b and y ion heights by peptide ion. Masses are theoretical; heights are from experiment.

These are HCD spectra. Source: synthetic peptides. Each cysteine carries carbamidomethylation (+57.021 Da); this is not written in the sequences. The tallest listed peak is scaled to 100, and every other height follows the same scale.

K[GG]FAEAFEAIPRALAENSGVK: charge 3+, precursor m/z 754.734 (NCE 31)
peak 147.113 / 7 [y1]
peak 246.181 / 2 [y2]
peak 303.203 / 2 [y3]
peak 390.214 / 10 [b2]
peak 461.251 / 10 [b3]
peak 504.278 / 3 [y5]
peak 571.320 / 7 [y11(2+)]
peak 590.293 / 4 [b4]
peak 627.862 / 2 [y12(2+)]
peak 633.320 / 2 [y6]
peak 661.330 / 2 [b5]
peak 663.380 / 8 [y13(2+)]
peak 704.357 / 2 [y7]
peak 727.902 / 6 [y14(2+)]
peak 801.436 / 15 [y15(2+)]
peak 808.399 / 2 [b6]
peak 836.954 / 26 [y16(2+)]
peak 879.962 / 1 [b15(2+)]
peak 888.479 / 1 [y9]
peak 901.476 / 31 [y17(2+)]
peak 936.984 / 100 [b16(2+)]
peak 980.500 / 2 [b17(2+)]
peak 1008.479 / 2 [b8]
peak 1009.010 / 2 [b18(2+)]
peak 1010.529 / 33 [y19(2+)]
peak 1121.563 / 2 [b9]
peak 1141.632 / 5 [y11]

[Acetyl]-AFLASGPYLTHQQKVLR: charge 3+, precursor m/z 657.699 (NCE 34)
peak 175.119 / 19 [y1]
peak 261.123 / 100 [b2]
peak 288.203 / 10 [y2]
peak 374.207 / 54 [b3]
peak 387.271 / 7 [y3]
peak 445.245 / 14 [b4]
peak 454.775 / 8 [y7(2+)]
peak 505.299 / 9 [y8(2+)]
peak 515.366 / 6 [y4]
peak 532.277 / 3 [b5]
peak 561.841 / 12 [y9(2+)]
peak 589.298 / 2 [b6]
peak 691.899 / 32 [y11(2+)]
peak 720.410 / 39 [y12(2+)]
peak 763.926 / 66 [y13(2+)]
peak 771.484 / 17 [y6]
peak 799.444 / 68 [y14(2+)]
peak 855.986 / 14 [y15(2+)]
peak 908.542 / 27 [y7]
peak 1009.590 / 32 [y8]
peak 1122.674 / 11 [y9]
peak 1285.738 / 4 [y10]

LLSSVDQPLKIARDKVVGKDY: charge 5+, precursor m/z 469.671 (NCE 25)
peak 182.081 / 11 [y1]
peak 227.175 / 25 [b2]
peak 291.150 / 2 [y5(2+)]
peak 297.108 / 6 [y2]
peak 314.207 / 3 [b3]
peak 401.239 / 7 [b4]
peak 425.203 / 1 [y3]
peak 464.605 / 2 [y12(3+)]
peak 482.225 / 6 [y4]
peak 502.300 / 3 [y13(3+)]
peak 534.651 / 37 [y14(3+)]
peak 555.661 / 2 [b15(3+)]
peak 575.814 / 2 [y10(2+)]
peak 577.337 / 12 [y15(3+)]
peak 581.293 / 6 [y5]
peak 588.684 / 5 [b16(3+)]
peak 615.335 / 3 [b6]
peak 615.679 / 91 [y16(3+)]
peak 632.356 / 8 [y11(2+)]
peak 633.377 / 3 [b12(2+)]
peak 648.702 / 100 [y17(3+)]
peak 677.713 / 72 [y18(3+)]
peak 680.361 / 2 [y6]
peak 696.404 / 9 [y12(2+)]
peak 706.723 / 30 [y19(3+)]
peak 711.427 / 2 [b13(2+)]
peak 752.946 / 3 [y13(2+)]
peak 801.472 / 26 [y14(2+)]
peak 808.456 / 1 [y7]
peak 865.502 / 2 [y15(2+)]
peak 923.015 / 6 [y16(2+)]

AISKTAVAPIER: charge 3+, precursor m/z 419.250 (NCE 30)
peak 175.119 / 31 [y1]
peak 185.128 / 9 [b2]
peak 257.653 / 57 [y4(2+)]
peak 272.160 / 3 [b3]
peak 293.171 / 4 [y5(2+)]
peak 304.162 / 14 [y2]
peak 400.255 / 5 [b4]
peak 417.246 / 32 [y3]
peak 492.795 / 2 [y9(2+)]
peak 501.303 / 4 [b5]
peak 514.298 / 100 [y4]
peak 536.311 / 4 [y10(2+)]
peak 572.340 / 17 [b6]
peak 585.336 / 23 [y5]
peak 671.409 / 15 [b7]
peak 684.404 / 7 [y6]
peak 742.446 / 3 [b8]
peak 755.441 / 7 [y7]
peak 856.489 / 13 [y8]

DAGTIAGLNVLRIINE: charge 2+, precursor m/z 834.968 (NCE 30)
peak 187.071 / 14 [b2]
peak 244.093 / 17 [b3]
peak 262.103 / 34 [y2]
peak 345.140 / 50 [b4]
peak 375.187 / 6 [y3]
peak 458.225 / 15 [b5]
peak 488.271 / 2 [y4]
peak 529.262 / 14 [b6]
peak 586.283 / 6 [b7]
peak 591.336 / 16 [b12(2+)]
peak 644.373 / 27 [y5]
peak 699.367 / 3 [b8]
peak 757.457 / 27 [y6]
peak 856.525 / 12 [y7]
peak 912.479 / 6 [b10]
peak 970.568 / 47 [y8]
peak 1083.652 / 16 [y9]
peak 1140.674 / 98 [y10]
peak 1181.664 / 15 [b12]
peak 1211.711 / 100 [y11]
peak 1294.748 / 16 [b13]
peak 1324.795 / 21 [y12]
peak 1407.832 / 22 [b14]

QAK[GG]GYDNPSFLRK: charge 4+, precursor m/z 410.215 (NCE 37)
peak 147.113 / 7 [y1]
peak 200.103 / 5 [b2]
peak 249.822 / 4 [y6(3+)]
peak 282.187 / 5 [y4(2+)]
peak 303.214 / 10 [y2]
peak 325.703 / 5 [y5(2+)]
peak 374.229 / 53 [y6(2+)]
peak 416.298 / 35 [y3]
peak 431.251 / 2 [y7(2+)]
peak 442.241 / 2 [b3]
peak 446.201 / 1 [b7(2+)]
peak 480.253 / 3 [y11(3+)]
peak 488.764 / 1 [y8(2+)]
peak 563.366 / 88 [y4]
peak 598.807 / 1 [y10(2+)]
peak 650.398 / 100 [y5]
peak 747.451 / 70 [y6]
peak 861.494 / 4 [y7]
peak 976.521 / 3 [y8]

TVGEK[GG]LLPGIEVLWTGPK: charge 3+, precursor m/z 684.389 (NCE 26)
peak 201.123 / 20 [b2]
peak 244.166 / 2 [y2]
peak 258.145 / 1 [b3]
peak 301.187 / 6 [y3]
peak 351.203 / 3 [y6(2+)]
peak 371.708 / 1 [b6(2+)]
peak 387.187 / 2 [b4]
peak 400.737 / 1 [y7(2+)]
peak 402.235 / 6 [y4]
peak 428.250 / 5 [b7(2+)]
peak 465.258 / 1 [y8(2+)]
peak 476.777 / 1 [b8(2+)]
peak 505.287 / 4 [b9(2+)]
peak 521.800 / 2 [y9(2+)]
peak 561.830 / 5 [b10(2+)]
peak 588.314 / 27 [y5]
peak 598.837 / 100 [y11(2+)]
peak 626.351 / 10 [b11(2+)]
peak 629.325 / 3 [b5]
peak 655.379 / 37 [y12(2+)]
peak 675.885 / 6 [b12(2+)]
peak 701.398 / 30 [y6]
peak 732.427 / 1 [b13(2+)]
peak 742.409 / 13 [b6]
peak 800.466 / 27 [y7]
peak 832.990 / 4 [y14(2+)]
peak 855.493 / 53 [b7]
peak 897.512 / 2 [y15(2+)]
peak 926.022 / 31 [y16(2+)]
peak 929.509 / 37 [y8]
peak 1009.568 / 11 [b9]
peak 1042.593 / 4 [y9]
peak 1099.615 / 10 [y10]
peak 1122.652 / 7 [b10]
peak 1196.667 / 44 [y11]
peak 1251.694 / 4 [b11]
peak 1309.751 / 3 [y12]
peak 1350.763 / 1 [b12]
peak 1422.836 / 2 [y13]

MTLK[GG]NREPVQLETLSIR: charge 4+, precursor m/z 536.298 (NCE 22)
peak 175.119 / 4 [y1]
peak 233.095 / 7 [b2]
peak 244.663 / 5 [y4(2+)]
peak 288.203 / 7 [y2]
peak 295.187 / 10 [y5(2+)]
peak 359.708 / 2 [y6(2+)]
peak 375.235 / 46 [y3]
peak 395.213 / 2 [b9(3+)]
peak 416.250 / 5 [y7(2+)]
peak 437.899 / 30 [b10(3+)]
peak 475.594 / 12 [b11(3+)]
peak 488.319 / 31 [y4]
peak 494.256 / 6 [b7(2+)]
peak 518.608 / 8 [b12(3+)]
peak 542.782 / 2 [b8(2+)]
peak 552.291 / 10 [b13(3+)]
peak 589.367 / 100 [y5]
peak 592.316 / 38 [b9(2+)]
peak 642.862 / 2 [y11(2+)]
peak 656.346 / 88 [b10(2+)]
peak 671.048 / 3 [y16(3+)]
peak 712.888 / 55 [b11(2+)]
peak 718.409 / 31 [y6]
peak 777.409 / 26 [b12(2+)]
peak 827.933 / 16 [b13(2+)]
peak 831.493 / 21 [y7]
peak 884.475 / 2 [b14(2+)]
peak 987.504 / 2 [b7]

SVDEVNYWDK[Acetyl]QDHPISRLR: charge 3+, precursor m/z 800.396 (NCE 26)
peak 175.119 / 1 [y1]
peak 187.108 / 14 [b2]
peak 302.135 / 10 [b3]
peak 371.240 / 4 [y6(2+)]
peak 431.177 / 8 [b4]
peak 439.770 / 6 [y7(2+)]
peak 530.246 / 5 [b5]
peak 646.365 / 14 [y10(2+)]
peak 703.879 / 7 [y11(2+)]
peak 796.918 / 30 [y12(2+)]
peak 807.352 / 1 [b7]
peak 878.450 / 18 [y13(2+)]
peak 935.471 / 78 [y14(2+)]
peak 985.006 / 33 [y15(2+)]
peak 1049.527 / 18 [y16(2+)]
peak 1107.040 / 100 [y17(2+)]

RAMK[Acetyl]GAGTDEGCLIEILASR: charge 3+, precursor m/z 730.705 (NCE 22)
peak 175.119 / 4 [y1]
peak 262.151 / 24 [y2]
peak 333.188 / 46 [y3]
peak 401.245 / 13 [y7(2+)]
peak 446.272 / 39 [y4]
peak 529.292 / 8 [b4]
peak 530.248 / 11 [b10(2+)]
peak 537.802 / 4 [y9(2+)]
peak 558.759 / 14 [b11(2+)]
peak 559.356 / 34 [y5]
peak 638.774 / 45 [b12(2+)]
peak 657.350 / 12 [b6]
peak 688.399 / 100 [y6]
peak 695.316 / 72 [b13(2+)]
peak 751.858 / 54 [b14(2+)]
peak 767.383 / 3 [y14(2+)]
peak 801.483 / 71 [y7]
peak 816.379 / 61 [b15(2+)]
peak 831.412 / 5 [y16(2+)]
peak 872.921 / 38 [b16(2+)]
peak 914.567 / 29 [y8]
peak 916.465 / 4 [y17(2+)]
peak 929.464 / 25 [b17(2+)]
peak 930.446 / 6 [b9]
peak 964.982 / 22 [b18(2+)]
peak 1059.489 / 11 [b10]
peak 1074.598 / 14 [y9]
peak 1116.510 / 12 [b11]
peak 1131.619 / 18 [y10]
peak 1276.541 / 14 [b12]
peak 1389.625 / 12 [b13]